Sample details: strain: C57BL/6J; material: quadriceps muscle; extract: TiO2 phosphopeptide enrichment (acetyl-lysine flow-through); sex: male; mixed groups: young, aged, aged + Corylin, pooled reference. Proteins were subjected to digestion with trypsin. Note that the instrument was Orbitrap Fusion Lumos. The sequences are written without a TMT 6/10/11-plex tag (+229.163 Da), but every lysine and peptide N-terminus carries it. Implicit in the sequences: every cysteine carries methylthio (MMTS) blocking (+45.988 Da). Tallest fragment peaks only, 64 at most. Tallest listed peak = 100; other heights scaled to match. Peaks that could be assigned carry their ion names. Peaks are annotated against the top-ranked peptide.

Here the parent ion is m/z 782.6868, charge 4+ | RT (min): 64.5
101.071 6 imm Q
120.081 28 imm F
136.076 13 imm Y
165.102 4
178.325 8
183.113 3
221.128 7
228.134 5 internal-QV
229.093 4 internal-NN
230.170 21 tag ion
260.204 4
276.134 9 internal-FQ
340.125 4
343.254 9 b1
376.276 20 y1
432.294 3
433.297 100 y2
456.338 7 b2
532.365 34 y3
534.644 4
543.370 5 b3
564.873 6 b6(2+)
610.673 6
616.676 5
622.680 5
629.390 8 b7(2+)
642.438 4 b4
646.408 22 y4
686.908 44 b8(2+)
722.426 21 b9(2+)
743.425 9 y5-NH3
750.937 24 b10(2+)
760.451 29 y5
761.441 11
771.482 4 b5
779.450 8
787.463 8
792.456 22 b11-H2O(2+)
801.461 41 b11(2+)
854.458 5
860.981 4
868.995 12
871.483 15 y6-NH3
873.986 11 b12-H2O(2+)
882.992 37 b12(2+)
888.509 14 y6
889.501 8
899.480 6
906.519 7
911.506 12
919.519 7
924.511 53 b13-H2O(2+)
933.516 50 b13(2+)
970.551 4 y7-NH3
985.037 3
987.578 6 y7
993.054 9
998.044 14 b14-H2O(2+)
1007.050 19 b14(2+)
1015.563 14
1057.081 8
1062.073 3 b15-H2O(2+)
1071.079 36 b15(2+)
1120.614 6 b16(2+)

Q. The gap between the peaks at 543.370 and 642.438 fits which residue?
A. The spacing comes out at 99.068. That corresponds to valine (V), residue mass 99.068.

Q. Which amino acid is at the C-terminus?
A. K, lysine.

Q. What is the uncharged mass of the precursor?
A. Subtract 1.00728 from the m/z and multiply the result by 4: 3126.718 Da.

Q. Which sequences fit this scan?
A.
1) ILSVEKEDAGTYTFQVQNNVGK [99%]

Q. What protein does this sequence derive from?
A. Titin (Ttn, A2ASS6), residues 6651 to 6672.

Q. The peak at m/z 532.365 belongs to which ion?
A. The identity of the m/z 532.365 peak is y3: the last 3 residues (VGK), charge 1+.

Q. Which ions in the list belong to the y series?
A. y1, y2, y3, y4, y5, y6 and y7.

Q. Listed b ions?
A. b1, b2, b3, b4, b5, b6, b7, b8, b9, b10, b11, b12, b13, b14, b15 and b16.